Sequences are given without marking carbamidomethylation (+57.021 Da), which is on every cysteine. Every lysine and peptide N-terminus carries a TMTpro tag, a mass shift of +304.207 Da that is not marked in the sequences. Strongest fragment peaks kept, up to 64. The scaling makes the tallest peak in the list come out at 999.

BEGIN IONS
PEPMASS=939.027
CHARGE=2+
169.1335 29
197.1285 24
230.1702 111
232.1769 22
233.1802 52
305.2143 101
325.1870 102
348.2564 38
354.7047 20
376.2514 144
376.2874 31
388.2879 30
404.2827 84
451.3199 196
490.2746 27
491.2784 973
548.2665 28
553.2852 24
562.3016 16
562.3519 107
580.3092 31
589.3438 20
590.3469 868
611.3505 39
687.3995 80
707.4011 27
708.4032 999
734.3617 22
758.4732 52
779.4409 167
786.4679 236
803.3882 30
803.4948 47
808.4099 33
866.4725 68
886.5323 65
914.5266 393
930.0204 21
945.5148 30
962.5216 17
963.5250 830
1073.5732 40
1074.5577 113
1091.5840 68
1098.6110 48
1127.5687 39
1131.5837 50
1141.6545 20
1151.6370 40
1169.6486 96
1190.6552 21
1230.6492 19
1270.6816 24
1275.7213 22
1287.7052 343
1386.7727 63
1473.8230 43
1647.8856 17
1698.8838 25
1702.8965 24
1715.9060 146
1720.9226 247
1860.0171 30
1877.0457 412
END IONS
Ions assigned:
y1 +K: 451.3199
y2 +C: 611.3505
y3 +P: 708.4032
y4 +A: 779.4409
y5 +S: 866.4725
y6 +P: 963.5250
y7 +Q: 1091.5840
y8 +V: 1190.6552
y9 +P: 1287.7052
y10 +V: 1386.7727
b1 +A: 376.2514
b2 +D: 491.2784
b3 +V: 590.3469
b4 +P: 687.3995
b5 +V: 786.4679
b6 +Q: 914.5266
b8 +PS: 1098.6110
b9 +A: 1169.6486
y6-H2O: 945.5148
y7-H2O: 1073.5732
y7-NH3: 1074.5577
y9-NH3: 1270.6816
b9-H2O: 1151.6370
a1: 348.2564
a3: 562.3519
a5: 758.4732
a6: 886.5323
a9: 1141.6545
precursor-H2O^2: 930.0204
precursor: 1877.0457
int VP-CO: 169.1335
int VP: 197.1285
int PVQ: 325.1870
int PVQPSA: 580.3092
cleaved tag: 305.2143
Proposed peptide: ADVPVQPSAPCK, 0.99
Modified residues: only the fixed ones
Molecular formula: C70[13C]14H139N17[15N]4O24S
Monoisotopic mass: 1876.0374 Da
Share of listed intensity explained: 84%
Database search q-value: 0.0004
Species: Python bivittatus
Precursor neutral mass: 1876.039 Da
Stretches of unproven order: none

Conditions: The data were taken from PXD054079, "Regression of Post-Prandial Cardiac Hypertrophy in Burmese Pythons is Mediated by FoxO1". The specimen is from Python bivittatus. Recorded for this sample: material: heart ventricle tissue; mixed: pooled feeding timepoints (TMT multiplex). The proteins had been digested by trypsin. Measured on Q Exactive HF-X. Fragments with a clear isotope pattern were recalculated as singly charged ions.